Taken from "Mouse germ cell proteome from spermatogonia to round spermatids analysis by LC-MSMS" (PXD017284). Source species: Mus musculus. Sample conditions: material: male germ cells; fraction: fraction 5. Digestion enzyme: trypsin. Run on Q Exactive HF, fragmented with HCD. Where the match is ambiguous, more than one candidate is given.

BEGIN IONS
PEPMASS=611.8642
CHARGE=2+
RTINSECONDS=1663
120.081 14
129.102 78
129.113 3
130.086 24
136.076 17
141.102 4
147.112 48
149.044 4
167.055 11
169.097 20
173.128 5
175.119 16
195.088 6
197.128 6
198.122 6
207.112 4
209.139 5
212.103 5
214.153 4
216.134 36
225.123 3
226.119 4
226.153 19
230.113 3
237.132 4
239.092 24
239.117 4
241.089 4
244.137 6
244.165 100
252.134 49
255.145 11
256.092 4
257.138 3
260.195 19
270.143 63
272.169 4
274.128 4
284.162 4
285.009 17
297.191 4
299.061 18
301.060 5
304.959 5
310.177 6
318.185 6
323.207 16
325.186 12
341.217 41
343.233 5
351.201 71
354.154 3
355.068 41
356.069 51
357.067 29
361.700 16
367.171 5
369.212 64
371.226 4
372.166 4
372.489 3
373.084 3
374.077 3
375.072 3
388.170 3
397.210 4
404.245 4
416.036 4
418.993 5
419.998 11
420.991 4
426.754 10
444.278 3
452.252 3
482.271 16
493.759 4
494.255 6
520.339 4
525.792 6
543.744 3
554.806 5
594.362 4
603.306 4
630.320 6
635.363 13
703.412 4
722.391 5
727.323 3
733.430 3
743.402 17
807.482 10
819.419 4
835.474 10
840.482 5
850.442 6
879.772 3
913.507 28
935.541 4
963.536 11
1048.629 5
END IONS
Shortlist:
1. RIIHDSLQLK | very likely, 90%
Elemental formula: C54H95N17O15
Theoretical neutral mass: 1221.7194 Da
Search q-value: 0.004
Protein's organism: Mus musculus
Neutral mass: 1221.714 Da
What each peak is:
y1 147.112
y2 260.195
b4 520.339
b5 635.363
b5²⁺ 318.185
b6 722.391
b6²⁺ 361.700
b7 835.474
b8 963.536
b8²⁺ 482.271
y1-H2O 129.102
y1-NH3 130.086
y3-NH3 371.226
y8-H2O 935.541
y9-H2O 1048.629
a1 129.113
a7 807.482